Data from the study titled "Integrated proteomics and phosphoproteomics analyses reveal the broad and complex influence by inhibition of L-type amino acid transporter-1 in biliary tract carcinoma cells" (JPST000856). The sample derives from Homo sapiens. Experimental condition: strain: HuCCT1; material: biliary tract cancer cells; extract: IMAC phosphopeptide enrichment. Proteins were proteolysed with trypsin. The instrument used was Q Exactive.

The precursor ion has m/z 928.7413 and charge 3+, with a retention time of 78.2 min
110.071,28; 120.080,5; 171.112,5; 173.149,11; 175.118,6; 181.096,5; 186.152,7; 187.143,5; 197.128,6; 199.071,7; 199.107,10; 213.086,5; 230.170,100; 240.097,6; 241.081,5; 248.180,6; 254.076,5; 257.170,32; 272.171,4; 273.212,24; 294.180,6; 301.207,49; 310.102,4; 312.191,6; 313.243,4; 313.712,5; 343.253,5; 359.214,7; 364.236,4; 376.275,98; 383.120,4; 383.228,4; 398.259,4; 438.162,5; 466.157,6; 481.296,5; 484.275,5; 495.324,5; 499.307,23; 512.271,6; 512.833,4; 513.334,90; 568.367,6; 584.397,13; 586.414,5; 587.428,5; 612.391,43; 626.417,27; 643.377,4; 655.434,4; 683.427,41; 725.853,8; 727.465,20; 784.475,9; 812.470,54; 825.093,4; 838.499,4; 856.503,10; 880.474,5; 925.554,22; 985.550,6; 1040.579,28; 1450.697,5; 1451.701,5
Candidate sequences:
1. (+229.16)-APTLAELDS(+79.97)S(+79.97)ES(+79.97)EEETLHK(+229.16) (confidence 95%)
Theoretical neutral mass: 2783.1998 Da; Cleavages seen: 14 of 18; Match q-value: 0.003
Explained peaks: 110.071 (imm(H)) | 171.112 (int PT-CO) | 181.096 (int PT-H2O) | 199.107 (int PT) | 230.170 (tag ion) | 257.170 (y2++) | 273.212 (a1+) | 294.180 (int PTL-H2O) | 301.207 (b1+) | 312.191 (int PTL) | 313.712 (y3++) | 364.236 (y4++) | 376.275 (y1+) | 383.228 (int PTLA) | 398.259 (b2+) | 481.296 (b3-H2O+) | 484.275 (y6-H2O++) | 495.324 (y2-H2O+) | 499.307 (b3+) | 512.271 (int PTLAE) | 513.334 (y2+) | 584.397 (a4+) | 612.391 (b4+) | 626.417 (y3+) | 655.434 (a5+) | 683.427 (b5+) | 727.465 (y4+) | 784.475 (a6+) | 812.470 (b6+) | 838.499 (y5-H2O+) | 856.503 (y5+) | 925.554 (b7+) | 985.550 (y6+) | 1040.579 (b8+)